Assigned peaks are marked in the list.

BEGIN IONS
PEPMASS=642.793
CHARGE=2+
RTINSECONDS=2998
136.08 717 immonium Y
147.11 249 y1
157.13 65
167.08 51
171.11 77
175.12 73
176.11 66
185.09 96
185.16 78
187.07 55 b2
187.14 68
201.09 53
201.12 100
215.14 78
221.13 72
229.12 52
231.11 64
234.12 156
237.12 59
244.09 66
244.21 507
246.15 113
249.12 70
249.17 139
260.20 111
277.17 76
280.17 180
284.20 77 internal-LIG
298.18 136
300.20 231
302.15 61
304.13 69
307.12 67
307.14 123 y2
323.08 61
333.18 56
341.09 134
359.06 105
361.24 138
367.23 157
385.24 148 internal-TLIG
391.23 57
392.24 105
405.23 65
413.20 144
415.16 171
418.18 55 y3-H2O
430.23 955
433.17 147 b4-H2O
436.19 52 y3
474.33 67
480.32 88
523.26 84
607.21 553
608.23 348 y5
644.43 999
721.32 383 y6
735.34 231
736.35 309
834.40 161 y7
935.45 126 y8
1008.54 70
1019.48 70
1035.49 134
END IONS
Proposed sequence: EGYTLIGDEC[Carbamidomethyl]K
Confidence in the match: very strong
Mods: carbamidomethylation on C10; Monoisotopic mass: 1283.5704 Da; Share of listed intensity explained: 25%; Bonds covered: 8 of 10; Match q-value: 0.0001; Residues the ladder does not order: E1-G2, G7-D8

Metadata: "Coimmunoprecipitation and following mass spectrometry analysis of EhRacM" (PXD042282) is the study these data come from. The biological material was derived from Entamoeba histolytica HM-1:IMSS. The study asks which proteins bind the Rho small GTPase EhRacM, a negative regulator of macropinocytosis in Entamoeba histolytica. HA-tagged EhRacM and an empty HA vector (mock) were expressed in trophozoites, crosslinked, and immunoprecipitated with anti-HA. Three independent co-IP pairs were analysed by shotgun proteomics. Recorded for this sample: strain: HM-1:IMSS; material: trophozoites; genotype: HA-EhRacM overexpression; treatment: DSP crosslinking; medium: BIS medium; extract: anti-HA co-immunoprecipitation eluate. Enzymatic digestion was performed using trypsin. Recorded on Orbitrap Fusion Lumos.